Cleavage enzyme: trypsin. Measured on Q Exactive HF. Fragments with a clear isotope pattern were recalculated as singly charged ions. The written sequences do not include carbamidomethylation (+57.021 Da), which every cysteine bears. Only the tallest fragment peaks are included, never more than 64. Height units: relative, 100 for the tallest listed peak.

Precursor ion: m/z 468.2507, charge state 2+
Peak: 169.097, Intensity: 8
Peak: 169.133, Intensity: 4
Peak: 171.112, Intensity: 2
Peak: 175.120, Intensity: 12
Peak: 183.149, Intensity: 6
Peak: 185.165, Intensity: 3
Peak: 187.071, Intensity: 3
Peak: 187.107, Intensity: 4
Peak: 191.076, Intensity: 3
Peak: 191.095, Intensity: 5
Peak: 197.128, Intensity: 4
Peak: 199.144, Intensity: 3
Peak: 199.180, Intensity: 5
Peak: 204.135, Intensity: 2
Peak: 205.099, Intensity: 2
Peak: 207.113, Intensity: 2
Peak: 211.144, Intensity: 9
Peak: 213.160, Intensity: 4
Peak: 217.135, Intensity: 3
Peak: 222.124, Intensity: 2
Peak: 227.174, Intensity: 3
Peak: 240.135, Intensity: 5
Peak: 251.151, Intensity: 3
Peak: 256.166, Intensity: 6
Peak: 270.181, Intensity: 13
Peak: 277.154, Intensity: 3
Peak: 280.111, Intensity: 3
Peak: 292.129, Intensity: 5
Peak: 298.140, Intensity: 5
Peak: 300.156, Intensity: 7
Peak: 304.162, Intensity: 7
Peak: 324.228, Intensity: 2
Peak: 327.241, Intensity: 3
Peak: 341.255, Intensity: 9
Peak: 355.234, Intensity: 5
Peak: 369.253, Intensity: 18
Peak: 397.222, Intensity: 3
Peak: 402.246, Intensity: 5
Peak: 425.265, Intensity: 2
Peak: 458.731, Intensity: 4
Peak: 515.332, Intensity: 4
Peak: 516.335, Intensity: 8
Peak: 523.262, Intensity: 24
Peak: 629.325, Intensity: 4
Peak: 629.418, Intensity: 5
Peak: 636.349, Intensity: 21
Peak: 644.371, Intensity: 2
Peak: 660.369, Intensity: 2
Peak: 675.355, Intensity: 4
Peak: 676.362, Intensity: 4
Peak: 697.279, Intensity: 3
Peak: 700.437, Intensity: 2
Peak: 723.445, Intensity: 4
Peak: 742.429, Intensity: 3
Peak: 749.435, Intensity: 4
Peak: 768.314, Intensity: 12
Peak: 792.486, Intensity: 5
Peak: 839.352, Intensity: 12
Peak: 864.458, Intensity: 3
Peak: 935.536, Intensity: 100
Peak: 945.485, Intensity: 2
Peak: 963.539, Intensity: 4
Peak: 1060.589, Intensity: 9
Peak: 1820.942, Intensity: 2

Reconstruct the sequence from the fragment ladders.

The precursor appears at m/z 468.2507 with charge 2+; its neutral mass is 934.487 Da.

Starting from water plus a proton (19.018), the y series reads from the C-terminus:
y1 175.120: +156.102 = R
y 523.262: +348.142 = an unassigned stretch
y 636.349: +113.087 = L/I
y 749.435: +113.086 = L/I
y 864.458: +115.023 = D
MH+ exceeds the last y ion by 71.04, corresponding to A

b ladder, read from the N-terminal end, beginning with a proton (1.007):
b 187.071: +186.064 = a mass that would fit W, or A + D, or E + G
b 300.156: +113.085 = L/I

From these steps alone: ADLL[348.142 Da]R. Mass does not tell L from I, so L stands for either.

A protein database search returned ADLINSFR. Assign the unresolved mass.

NSF accounts for the 348.142 gap (calc. 348.143).
Whole peptide: calculated 934.487 Da, measured 934.487.

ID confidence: almost certain
Peak identities: 175.120 y1; 187.071 b2; 300.156 b3; 523.262 y4; 636.349 y5; 749.435 y6; 864.458 y7